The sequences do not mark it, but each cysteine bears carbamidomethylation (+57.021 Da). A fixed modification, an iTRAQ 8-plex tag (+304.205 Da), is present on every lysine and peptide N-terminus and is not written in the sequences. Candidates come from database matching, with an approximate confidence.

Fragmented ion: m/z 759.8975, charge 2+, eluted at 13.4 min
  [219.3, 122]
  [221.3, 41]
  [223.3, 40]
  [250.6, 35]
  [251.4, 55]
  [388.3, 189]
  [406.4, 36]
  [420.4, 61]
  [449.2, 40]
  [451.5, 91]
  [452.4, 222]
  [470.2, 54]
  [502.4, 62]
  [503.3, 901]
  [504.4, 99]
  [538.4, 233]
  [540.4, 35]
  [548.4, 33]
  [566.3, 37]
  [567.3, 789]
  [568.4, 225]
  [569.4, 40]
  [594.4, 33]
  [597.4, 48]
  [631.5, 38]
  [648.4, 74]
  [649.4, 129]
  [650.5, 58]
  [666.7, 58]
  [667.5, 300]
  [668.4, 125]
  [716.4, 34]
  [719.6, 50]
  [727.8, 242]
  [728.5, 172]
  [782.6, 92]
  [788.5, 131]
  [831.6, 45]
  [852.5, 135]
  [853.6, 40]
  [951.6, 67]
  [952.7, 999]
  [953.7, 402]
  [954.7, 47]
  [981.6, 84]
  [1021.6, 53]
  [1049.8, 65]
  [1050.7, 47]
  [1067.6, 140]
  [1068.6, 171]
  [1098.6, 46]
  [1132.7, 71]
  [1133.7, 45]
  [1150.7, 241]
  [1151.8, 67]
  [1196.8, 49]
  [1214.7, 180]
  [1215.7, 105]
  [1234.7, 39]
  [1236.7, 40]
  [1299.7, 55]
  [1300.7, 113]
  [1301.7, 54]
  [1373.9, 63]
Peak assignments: {"451.5": "y1", "452.4": "b1", "538.4": "y2", "567.3": "b2", "568.4": "b2 isotope", "649.4": "y3-H2O", "667.5": "y3", "668.4": "y3 isotope", "719.6": "b4-H2O", "782.6": "y4", "852.5": "b5", "853.6": "b5 isotope", "952.7": "y6", "953.7": "y6 isotope", "981.6": "b6", "1049.8": "y7-H2O", "1067.6": "y7", "1068.6": "b7"}
Top candidate: M[Oxidation]N[Deamidated]GLDESK [98%]
Formula: C49[13C]14H107N15[15N]2O23S | Monoisotopic mass: 1517.7857 Da | Explained intensity: 51% | Bonds covered: 6 of 7 | Protein match: Unconventional myosin-Ib (Myo1b, Q05096)

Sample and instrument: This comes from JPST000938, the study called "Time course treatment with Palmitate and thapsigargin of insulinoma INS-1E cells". The sample under study is from Rattus rattus. Conditions of this sample: material: INS-1E insulinoma cells; strain: INS-1E. Peptides were produced with trypsin as the protease. Spectra from LTQ Orbitrap Velos, fragmentation method CID. Fragment tolerance: 0.5 m/z.